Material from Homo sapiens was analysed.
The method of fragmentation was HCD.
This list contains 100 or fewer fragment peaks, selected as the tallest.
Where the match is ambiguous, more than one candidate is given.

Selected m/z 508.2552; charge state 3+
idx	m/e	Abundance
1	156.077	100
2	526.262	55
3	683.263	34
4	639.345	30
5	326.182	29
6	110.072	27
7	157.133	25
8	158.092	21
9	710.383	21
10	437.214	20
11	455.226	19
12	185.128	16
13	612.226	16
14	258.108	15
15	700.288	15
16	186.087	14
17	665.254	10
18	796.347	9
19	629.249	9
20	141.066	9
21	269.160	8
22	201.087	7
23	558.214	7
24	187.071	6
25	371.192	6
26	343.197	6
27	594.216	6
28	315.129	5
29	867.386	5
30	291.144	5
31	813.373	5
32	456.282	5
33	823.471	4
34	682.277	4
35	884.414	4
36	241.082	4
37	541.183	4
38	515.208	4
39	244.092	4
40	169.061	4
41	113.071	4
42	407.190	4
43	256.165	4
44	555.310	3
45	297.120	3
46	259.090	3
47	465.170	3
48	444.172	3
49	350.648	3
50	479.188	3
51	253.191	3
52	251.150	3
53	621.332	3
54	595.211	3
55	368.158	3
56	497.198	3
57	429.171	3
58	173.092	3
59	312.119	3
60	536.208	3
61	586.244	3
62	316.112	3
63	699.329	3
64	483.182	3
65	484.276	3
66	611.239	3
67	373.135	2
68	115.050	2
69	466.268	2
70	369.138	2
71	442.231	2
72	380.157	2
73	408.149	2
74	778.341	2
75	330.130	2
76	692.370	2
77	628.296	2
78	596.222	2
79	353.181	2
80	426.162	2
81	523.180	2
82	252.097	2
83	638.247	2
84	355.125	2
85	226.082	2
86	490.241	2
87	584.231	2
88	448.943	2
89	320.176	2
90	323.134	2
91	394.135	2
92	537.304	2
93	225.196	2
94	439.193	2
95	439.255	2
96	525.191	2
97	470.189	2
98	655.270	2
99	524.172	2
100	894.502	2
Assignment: NAGGEEAALALAEGLH, confident
Mods: none | Error: +0.9 ppm | Backbone bonds with an ion: 12 of 15 | Source protein: Deoxyhypusine hydroxylase (DOHH, Q9BU89) | Taxon: Homo sapiens | Observed mass: 1521.744 Da
Identified fragments: 110.072 -> Imm-H, 115.050 -> GG internal, 156.077 -> y1, 157.133 -> AL-CO internal, 158.092 -> a2, 169.061 -> b2-NH3, 173.092 -> EA-CO internal, 185.128 -> AL internal, 186.087 -> b2, 187.071 -> GE internal, 201.087 -> EA internal, 226.082 -> b3-NH3, 241.082 -> EE-H2O internal, 244.092 -> GGE internal, 251.150 -> y2-H2O, 256.165 -> AAL internal, 258.108 -> AEG internal, 259.090 -> EE internal, 269.160 -> y2, 312.119 -> EEA-H2O internal, 315.129 -> AGGE internal, 316.112 -> GEE internal, 320.176 -> y6++, 326.182 -> y3, 330.130 -> EEA internal, 371.192 -> LAEG internal, 373.135 -> GGEE internal, 429.171 -> b5, 437.214 -> y4-H2O, 455.226 -> y4, 526.262 -> y5, 541.183 -> b6-NH3, 558.214 -> b6, 611.239 -> b7-H2O, 612.226 -> b7-NH3, 621.332 -> y6-H2O, 629.249 -> b7, 639.345 -> y6, 682.277 -> b8-H2O, 683.263 -> b8-NH3, 692.370 -> y7-H2O, 700.288 -> b8, 710.383 -> y7, 796.347 -> b9-NH3, 813.373 -> b9, 823.471 -> y8, 867.386 -> b10-NH3, 884.414 -> b10, 894.502 -> y9